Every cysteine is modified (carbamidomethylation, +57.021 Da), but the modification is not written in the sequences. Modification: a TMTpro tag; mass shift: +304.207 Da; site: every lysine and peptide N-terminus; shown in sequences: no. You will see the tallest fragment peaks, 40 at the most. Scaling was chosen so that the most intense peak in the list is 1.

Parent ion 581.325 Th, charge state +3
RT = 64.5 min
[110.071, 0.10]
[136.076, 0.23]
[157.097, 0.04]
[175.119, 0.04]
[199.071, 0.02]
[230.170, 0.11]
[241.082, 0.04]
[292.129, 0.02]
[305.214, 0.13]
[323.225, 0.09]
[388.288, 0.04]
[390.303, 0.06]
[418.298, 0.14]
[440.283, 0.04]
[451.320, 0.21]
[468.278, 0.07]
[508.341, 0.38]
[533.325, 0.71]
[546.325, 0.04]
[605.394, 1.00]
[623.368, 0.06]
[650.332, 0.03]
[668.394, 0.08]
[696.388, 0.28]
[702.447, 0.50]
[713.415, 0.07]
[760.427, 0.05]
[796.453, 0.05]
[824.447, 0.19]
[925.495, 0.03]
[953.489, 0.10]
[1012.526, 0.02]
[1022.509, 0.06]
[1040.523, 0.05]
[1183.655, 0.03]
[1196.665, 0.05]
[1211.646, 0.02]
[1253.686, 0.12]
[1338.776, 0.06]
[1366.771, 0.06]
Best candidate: LDYQESPPGK
Posterior probability: 0.99
PTMs: only the fixed ones
Calculated mass: 1740.9543 Da
Matched intensity: 78%
From protein: Inter-alpha-trypsin inhibitor heavy chain H4 (ITIH4, Q3T052)
Neutral mass: 1740.953 Da
Order taken from the database: none
Ions assigned: 451.32 y_1, 508.34 y_2, 605.39 y_3, 702.45 y_4, 418.30 b_1, 533.33 b_2, 696.39 b_3, 824.45 b_4, 953.49 b_5, 1040.52 b_6, 1022.51 b_6-H2O, 390.30 a_1, 668.39 a_3, 796.45 a_4, 925.50 a_5, 1012.53 a_6, 292.13 int YQ, 136.08 imm(Y), 305.21 intact tag

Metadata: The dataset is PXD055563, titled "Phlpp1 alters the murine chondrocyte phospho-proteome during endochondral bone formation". Species of origin: Mus musculus. Sample details: material: chondrocytes; extract: total protein (unenriched); fraction: 01. The proteins were cleaved with trypsin. MS instrument: Orbitrap Fusion Lumos.